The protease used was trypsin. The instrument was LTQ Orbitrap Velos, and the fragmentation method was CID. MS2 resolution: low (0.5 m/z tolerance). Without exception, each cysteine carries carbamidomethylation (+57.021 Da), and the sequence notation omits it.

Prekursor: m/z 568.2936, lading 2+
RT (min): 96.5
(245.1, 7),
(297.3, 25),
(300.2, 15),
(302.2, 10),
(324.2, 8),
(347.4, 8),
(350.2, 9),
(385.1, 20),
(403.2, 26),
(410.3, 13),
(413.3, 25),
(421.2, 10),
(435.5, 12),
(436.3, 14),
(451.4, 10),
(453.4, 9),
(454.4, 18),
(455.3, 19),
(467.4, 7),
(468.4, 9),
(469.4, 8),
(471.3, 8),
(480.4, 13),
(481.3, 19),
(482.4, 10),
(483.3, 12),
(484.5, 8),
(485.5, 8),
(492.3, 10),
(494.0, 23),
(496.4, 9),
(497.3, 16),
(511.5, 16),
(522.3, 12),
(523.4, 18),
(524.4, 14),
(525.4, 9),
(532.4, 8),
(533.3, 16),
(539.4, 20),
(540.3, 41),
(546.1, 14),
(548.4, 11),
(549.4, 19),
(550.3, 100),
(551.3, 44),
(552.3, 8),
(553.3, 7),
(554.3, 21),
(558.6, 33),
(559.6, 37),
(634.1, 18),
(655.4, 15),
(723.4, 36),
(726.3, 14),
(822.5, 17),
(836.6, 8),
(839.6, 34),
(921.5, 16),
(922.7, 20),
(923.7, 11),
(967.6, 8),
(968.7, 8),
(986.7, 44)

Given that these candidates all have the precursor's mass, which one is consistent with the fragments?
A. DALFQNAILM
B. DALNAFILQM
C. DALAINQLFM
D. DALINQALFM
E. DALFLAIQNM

DALINQALFM, option D. Ion types: b and y; matched: 3 for A, 4 for B, 8 for C, 11 for D and 3 for E.

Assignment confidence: very strong
Fragment matches: 297.3 y2+ +FM | 410.3 y3+ +L | 481.3 y4+ +A | 723.4 y6+ +NQ | 836.6 y7+ +I | 300.2 b3+ +DAL | 413.3 b4+ +I | 655.4 b6+ +NQ | 839.6 b8+ +AL | 986.7 b9+ +F | 822.5 b8-NH3+ | 559.6 p-H2O++